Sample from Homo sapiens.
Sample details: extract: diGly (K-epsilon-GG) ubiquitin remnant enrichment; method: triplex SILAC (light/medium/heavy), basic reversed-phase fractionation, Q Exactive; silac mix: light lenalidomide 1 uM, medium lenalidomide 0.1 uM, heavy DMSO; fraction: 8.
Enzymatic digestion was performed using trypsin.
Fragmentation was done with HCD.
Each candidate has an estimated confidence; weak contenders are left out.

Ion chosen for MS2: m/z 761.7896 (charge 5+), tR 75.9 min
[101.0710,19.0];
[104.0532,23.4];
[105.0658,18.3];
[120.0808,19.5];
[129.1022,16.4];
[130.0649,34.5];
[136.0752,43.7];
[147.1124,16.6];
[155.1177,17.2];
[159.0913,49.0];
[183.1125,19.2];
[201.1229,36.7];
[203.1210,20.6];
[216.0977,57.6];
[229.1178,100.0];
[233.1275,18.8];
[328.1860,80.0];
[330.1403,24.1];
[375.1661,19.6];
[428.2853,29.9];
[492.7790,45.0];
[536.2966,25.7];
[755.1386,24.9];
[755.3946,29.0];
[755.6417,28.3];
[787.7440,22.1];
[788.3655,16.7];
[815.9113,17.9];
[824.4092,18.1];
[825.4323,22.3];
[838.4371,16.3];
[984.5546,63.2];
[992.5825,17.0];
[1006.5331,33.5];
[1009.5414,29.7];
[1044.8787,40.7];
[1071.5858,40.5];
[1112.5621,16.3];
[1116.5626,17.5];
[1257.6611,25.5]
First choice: LDVMSQNPYNAVIHLGHSNGTVSLWSPAMKEPLAK [0.60]
Identified fragments: 229.1178 b2 | 328.1860 b3 | 984.5546 y9 | 216.0977 int SQ | 159.0913 imm W | 492.7790 y9(2+) | 136.0752 imm Y | 1071.5858 y10 | 201.1229 a2 | 1006.5331 y28(3+) | 428.2853 y4 | 536.2966 y10(2+) | 1257.6611 y11 | 330.1403 int SQN | 104.0532 imm M | 375.1661 int NPY | 101.0710 imm Q | 788.3655 b7 | 147.1124 y1 | 129.1022 y1-H2O